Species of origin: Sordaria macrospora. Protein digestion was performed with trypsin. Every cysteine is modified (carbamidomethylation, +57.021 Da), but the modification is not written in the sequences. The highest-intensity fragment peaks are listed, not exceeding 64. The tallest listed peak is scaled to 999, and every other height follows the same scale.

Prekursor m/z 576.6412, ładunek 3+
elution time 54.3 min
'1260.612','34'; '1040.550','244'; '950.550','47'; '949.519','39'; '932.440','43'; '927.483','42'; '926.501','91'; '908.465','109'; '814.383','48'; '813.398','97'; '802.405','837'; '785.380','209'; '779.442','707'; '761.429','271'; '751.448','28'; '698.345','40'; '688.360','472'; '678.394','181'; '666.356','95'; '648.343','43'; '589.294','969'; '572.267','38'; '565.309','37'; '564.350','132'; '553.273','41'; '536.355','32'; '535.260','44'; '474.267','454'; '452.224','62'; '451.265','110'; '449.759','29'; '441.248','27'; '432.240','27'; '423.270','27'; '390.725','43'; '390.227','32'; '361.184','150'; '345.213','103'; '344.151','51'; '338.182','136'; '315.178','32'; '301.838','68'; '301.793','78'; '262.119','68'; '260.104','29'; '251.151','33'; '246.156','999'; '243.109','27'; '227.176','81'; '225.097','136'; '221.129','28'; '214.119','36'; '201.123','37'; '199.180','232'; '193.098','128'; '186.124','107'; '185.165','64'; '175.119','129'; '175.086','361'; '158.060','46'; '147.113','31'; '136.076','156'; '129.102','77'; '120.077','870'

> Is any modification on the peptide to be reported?
The answer is no.

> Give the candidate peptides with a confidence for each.
LISHLNTFNVDLDAR
Match confidence: 0.99
Competing matches: none in contention

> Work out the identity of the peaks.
{"175.119": "y(1)", "186.124": "internal-NV-CO", "199.180": "a(2)", "201.123": "internal-IS", "214.119": "internal-NV", "225.097": "internal-SH", "227.176": "b(2)", "246.156": "y(2)", "251.151": "internal-HL", "262.119": "internal-FN", "338.182": "internal-ISH", "361.184": "y(3)", "390.227": "b(7)++", "423.270": "a(4)", "451.265": "b(4)", "452.224": "internal-SHLN", "474.267": "y(4)", "536.355": "a(5)", "564.350": "b(5)", "572.267": "y(5)-NH3", "589.294": "y(5)", "678.394": "b(6)", "688.360": "y(6)", "751.448": "a(7)", "761.429": "b(7)-H2O", "779.442": "b(7)", "785.380": "y(7)-NH3", "802.405": "y(7)", "926.501": "b(8)", "932.440": "y(8)-NH3", "1040.550": "b(9)", "1260.612": "y(11)-NH3"}

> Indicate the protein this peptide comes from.
NUP133 protein (SMACR_06181, A0A8S8ZYP3), residues 688 to 702.

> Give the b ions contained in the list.
b2, b4, b5, b6, b7, b8 and b9.

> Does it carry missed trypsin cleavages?
The peptide contains none.